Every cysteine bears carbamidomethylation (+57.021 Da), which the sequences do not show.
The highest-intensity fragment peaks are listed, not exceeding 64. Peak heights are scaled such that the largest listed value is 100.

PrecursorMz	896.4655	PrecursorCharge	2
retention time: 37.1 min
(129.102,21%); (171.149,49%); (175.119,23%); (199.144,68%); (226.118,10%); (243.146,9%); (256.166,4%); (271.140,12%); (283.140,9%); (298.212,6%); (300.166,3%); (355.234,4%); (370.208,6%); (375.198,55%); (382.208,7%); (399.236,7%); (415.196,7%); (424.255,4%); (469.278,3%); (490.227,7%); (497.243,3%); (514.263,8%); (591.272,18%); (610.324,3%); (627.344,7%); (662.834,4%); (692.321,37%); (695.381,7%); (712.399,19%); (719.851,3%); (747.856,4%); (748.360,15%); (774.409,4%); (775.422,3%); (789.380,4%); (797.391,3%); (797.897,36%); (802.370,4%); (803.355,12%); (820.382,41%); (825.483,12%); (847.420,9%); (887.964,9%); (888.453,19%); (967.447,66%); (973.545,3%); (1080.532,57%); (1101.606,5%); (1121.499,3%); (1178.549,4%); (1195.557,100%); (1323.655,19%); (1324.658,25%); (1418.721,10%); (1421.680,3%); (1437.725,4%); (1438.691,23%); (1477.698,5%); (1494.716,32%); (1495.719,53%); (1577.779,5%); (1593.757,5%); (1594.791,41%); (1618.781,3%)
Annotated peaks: 171.149 a2; 175.119 y1; 199.144 b2; 243.146 int. NK; 256.166 int. VVG; 271.140 int. VGN; 298.212 b3; 300.166 int. GNK; 355.234 b4; 370.208 int. VVGN; 375.198 y3; 399.236 int. VGNK; 415.196 int. GNKD; 469.278 b5; 490.227 y4; 591.272 y5; 692.321 y6; 712.399 b7; 747.856 y13++; 797.391 y14++; 802.370 y7-H2O; 803.355 y7-NH3; 820.382 y7; 825.483 b8; 967.447 y8; 1080.532 y9; 1195.557 y10; 1323.655 y11; 1324.658 y11 13C; 1477.698 y13-NH3; 1494.716 y13; 1495.719 y13 13C
Interpretation: VVVGNKDLFQTTDAER (confidence 0.99)
Modified residues: none | Molecular formula: C77H126N22O27 | Error: +0.1 ppm | Share of listed intensity explained: 72% | Bond coverage: 13 of 15 | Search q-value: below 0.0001 | Protein's organism: Sordaria macrospora | Observed mass: 1790.916 Da | Order not fixed by the main ion series: A14-E15

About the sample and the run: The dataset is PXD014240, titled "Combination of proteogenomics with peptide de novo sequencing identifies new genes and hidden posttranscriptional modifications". Sample species: Sordaria macrospora. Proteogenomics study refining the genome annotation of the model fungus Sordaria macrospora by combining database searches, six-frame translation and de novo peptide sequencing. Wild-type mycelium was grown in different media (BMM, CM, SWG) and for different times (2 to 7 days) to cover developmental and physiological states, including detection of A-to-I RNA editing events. Recorded for this sample: strain: R19027 (wild type); genotype: wild type; genome: PRJNA391581; material: mycelium; time: 7 days; medium: BMM liquid medium; method: trypsin digestion, pH 8. Enzyme used for proteolysis: trypsin.